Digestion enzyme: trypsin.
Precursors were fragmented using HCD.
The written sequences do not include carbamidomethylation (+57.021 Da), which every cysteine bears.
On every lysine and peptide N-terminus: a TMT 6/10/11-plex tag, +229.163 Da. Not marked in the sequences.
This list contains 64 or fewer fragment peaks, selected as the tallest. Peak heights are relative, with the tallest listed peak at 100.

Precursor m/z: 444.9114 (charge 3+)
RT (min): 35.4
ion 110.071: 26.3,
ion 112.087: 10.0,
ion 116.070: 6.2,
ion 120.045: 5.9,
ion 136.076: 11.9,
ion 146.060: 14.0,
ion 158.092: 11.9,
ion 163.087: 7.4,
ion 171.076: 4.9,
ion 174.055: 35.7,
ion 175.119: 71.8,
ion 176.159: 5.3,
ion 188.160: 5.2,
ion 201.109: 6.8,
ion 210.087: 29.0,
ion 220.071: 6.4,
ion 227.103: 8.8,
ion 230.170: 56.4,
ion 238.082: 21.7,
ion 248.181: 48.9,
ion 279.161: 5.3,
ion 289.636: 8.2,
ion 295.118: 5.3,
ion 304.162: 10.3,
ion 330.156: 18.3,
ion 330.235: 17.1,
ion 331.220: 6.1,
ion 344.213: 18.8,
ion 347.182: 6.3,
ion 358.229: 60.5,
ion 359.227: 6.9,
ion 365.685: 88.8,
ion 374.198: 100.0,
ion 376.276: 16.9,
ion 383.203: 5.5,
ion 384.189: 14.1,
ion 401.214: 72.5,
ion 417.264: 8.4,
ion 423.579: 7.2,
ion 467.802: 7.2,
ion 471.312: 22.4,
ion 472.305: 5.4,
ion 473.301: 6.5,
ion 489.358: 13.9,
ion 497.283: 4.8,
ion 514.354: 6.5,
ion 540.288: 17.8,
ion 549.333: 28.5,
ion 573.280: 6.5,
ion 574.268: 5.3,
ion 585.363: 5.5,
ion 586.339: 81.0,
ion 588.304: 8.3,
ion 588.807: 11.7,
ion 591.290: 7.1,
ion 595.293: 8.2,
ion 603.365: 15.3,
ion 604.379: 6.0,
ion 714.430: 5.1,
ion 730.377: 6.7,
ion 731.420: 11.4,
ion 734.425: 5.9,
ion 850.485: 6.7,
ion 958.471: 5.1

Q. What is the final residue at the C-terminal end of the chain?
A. Arginine, symbol R.

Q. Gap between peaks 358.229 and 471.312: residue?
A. The two peaks differ by 113.083; this matches leucine or isoleucine (L/I), residue mass 113.084.

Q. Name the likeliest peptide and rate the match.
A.
  QLDW(kyn)RPER (0.90)

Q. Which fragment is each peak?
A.
112.087,imm(R-NH3)
158.092,y(1)-NH3
175.119,y(1)
201.109,y(3)++
227.103,int. PE
230.170,tag ion
279.161,y(4)++
304.162,y(2)
330.235,a(1)
347.182,int. W(kyn)R
358.229,b(1)
365.685,y(5)-NH3++
374.198,y(5)++
383.203,y(3)-H2O
384.189,y(3)-NH3
401.214,y(3)
471.312,b(2)
540.288,y(4)-NH3
573.280,int. W(kyn)RPE
586.339,b(3)
958.471,y(7)-NH3